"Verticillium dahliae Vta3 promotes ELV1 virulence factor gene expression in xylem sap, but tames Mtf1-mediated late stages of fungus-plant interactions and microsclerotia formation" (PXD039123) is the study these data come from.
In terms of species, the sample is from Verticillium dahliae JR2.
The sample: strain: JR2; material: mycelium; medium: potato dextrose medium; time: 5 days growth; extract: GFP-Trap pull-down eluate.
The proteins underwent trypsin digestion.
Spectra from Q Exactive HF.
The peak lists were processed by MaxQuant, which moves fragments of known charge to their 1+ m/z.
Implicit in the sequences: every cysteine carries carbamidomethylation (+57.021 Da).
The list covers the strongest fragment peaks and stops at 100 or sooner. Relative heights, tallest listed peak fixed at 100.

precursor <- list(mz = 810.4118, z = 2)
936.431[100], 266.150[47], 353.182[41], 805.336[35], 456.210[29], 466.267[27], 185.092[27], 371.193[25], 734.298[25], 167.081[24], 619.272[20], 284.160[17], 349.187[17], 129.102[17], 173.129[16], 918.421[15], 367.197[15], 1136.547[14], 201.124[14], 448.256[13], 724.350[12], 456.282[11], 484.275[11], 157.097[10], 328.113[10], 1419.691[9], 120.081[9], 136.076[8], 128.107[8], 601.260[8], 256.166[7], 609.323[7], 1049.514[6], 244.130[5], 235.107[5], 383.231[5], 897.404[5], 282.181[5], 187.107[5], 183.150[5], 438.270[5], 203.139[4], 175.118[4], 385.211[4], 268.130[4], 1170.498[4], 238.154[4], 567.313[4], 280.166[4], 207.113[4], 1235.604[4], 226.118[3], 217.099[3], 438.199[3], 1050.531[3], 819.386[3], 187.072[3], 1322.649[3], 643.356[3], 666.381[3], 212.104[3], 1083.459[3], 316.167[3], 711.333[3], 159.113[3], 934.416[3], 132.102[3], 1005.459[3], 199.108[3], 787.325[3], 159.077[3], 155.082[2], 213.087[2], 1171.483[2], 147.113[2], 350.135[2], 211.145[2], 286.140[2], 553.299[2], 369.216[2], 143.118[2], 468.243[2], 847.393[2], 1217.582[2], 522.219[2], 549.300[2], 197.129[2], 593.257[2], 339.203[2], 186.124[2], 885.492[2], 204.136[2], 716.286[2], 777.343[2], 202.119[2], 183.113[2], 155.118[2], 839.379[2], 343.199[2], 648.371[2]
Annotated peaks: 132.102: y1, 136.076: imm(Y), 173.129: a2, 183.113: b2-18, 201.124: b2, 203.139: y2, 266.150: int(PSV-18), 268.130: int(TPS-18), 280.166: b3-18, 284.160: int(PSV), 286.140: int(TPS), 328.113: int(PDD), 350.135: int(YDA), 367.197: b4-18, 371.193: int(PSVS), 385.211: b4, 456.210: int(PDDK), 456.282: a5, 466.267: b5-18, 484.275: b5, 522.219: int(DDKY), 553.299: b6-18, 609.323: y5, 619.272: int(PDDKY), 666.381: b7-18, 724.350: y6, 734.298: int(PDDKYD), 839.379: y7, 918.421: y8-18, 936.431: y8, 1049.514: y9, 1136.547: y10, 1235.604: y11, 1322.649: y12, 1419.691: y13
Sequences that fit:
* VTPSVSIPDDKYDAL: confident
Modified residues: none; Mass error: +0.0 ppm; Matched intensity: 56%; Cleavages seen: 11 of 14; Neutral mass: 1618.809 Da; Termini: one end was not made by the enzyme